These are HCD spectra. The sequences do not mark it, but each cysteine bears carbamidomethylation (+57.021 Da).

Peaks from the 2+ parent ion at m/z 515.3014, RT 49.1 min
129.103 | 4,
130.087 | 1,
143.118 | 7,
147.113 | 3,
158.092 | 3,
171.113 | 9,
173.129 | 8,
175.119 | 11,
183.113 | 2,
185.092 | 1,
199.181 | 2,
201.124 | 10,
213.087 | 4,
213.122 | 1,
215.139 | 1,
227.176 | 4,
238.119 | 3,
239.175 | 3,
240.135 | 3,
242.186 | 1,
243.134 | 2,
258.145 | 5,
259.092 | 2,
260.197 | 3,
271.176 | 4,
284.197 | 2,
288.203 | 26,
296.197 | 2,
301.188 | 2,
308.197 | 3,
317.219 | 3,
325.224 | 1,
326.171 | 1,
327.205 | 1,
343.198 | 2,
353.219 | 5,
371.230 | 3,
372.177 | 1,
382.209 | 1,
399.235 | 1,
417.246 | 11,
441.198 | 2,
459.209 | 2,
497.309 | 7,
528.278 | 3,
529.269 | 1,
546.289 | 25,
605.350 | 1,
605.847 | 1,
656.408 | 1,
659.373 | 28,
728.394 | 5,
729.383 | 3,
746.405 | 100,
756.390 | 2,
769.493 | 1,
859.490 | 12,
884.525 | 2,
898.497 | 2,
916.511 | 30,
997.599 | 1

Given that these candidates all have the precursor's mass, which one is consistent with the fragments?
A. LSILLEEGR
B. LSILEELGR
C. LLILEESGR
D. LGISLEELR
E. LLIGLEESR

The answer is D, LGISLEELR.

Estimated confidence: 99%
Fragment annotation:
746.405: y(6)
916.511: y(8)
659.373: y(5)
288.203: y(2)
546.289: y(4)
859.490: y(7)
417.246: y(3)
175.119: y(1)
201.124: internal IS
171.113: b(2)
173.129: internal IS-CO
143.118: a(2)
353.219: b(4)-H2O
728.394: y(6)-H2O
258.145: internal GIS
271.176: y(2)-NH3
729.383: y(6)-NH3
371.230: b(4)
528.278: y(4)-H2O
158.092: y(1)-NH3
240.135: internal GIS-H2O
898.497: y(8)-H2O
459.209: internal SLEE
284.197: b(3)
259.092: internal EE
183.113: internal IS-H2O
243.134: internal LE
399.235: y(3)-H2O
372.177: internal LEE
215.139: internal LE-CO